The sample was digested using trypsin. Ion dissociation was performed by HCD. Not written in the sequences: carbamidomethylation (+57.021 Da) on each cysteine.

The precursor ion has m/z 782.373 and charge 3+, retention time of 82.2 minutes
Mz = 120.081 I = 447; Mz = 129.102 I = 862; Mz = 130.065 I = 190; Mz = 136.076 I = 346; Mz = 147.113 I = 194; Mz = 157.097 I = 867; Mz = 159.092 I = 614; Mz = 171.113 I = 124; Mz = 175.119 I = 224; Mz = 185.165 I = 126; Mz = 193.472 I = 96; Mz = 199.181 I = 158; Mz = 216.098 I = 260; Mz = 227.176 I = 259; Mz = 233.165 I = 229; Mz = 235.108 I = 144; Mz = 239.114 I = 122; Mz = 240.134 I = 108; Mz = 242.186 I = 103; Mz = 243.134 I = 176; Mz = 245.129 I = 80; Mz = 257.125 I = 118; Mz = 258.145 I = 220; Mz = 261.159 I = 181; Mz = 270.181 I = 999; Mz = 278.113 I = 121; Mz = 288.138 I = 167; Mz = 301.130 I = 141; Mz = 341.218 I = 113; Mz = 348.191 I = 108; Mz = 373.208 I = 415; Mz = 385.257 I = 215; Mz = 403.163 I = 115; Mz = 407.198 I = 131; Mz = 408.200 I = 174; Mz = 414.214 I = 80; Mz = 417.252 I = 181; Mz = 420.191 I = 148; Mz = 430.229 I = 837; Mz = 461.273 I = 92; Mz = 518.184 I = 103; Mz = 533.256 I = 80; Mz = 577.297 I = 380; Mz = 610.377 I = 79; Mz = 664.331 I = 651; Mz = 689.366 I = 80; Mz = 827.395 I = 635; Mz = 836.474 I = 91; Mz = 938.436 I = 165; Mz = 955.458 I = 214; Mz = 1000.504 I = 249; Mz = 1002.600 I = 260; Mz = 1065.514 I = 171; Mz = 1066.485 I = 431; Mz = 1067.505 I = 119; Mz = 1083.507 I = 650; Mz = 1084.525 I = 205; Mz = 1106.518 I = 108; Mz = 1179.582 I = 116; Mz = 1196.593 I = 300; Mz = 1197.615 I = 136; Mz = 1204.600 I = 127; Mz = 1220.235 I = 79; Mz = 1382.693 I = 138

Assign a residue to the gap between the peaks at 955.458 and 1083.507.
Observed 128.049, residue mass 128.059, matched to glutamine (Q).

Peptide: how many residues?
Length: 19 residues.

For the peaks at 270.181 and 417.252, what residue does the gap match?
A residue mass of 147.068, that of phenylalanine (F), matches the observed gap of 147.071.

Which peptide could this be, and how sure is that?
[Carbamyl]-LLFSQGCNWIQQYSFGPEK
Confidence in the match: confident, 99%
Lower-ranked matches: n/a

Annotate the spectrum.
ion	m/z
y1+	147.113
y3+	373.208
y4+	430.229
y5+	577.297
y6+	664.331
y7+	827.395
y8+	955.458
y9+	1083.507
y10+	1196.593
b1+	157.097
b2+	270.181
b3+	417.252
b6+	689.366
y2-H2O+	258.145
y8-NH3+	938.436
y9-NH3+	1066.485
y9-H2O++	533.256
y10-NH3+	1179.582
a1+	129.102
a2+	242.186
int. SQ	216.098
int. LF-CO	233.165
int. FS	235.108
int. QQ	257.125
int. LF	261.159
int. NW	301.130
int. LFS	348.191
int. NWI	414.214
int. QQY	420.191
int. GCNW	518.184
F immonium	120.081
Y immonium	136.076
W immonium	159.092

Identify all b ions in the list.
b1, b2, b3 and b6.

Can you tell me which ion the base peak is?
mz=270.181; ion=b2+; description=the first 2 residues (LL), charge 1+

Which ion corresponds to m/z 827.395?
The ion y7+ gives the peak at m/z 827.395; it corresponds to the last 7 residues (YSFGPEK), charge 1+.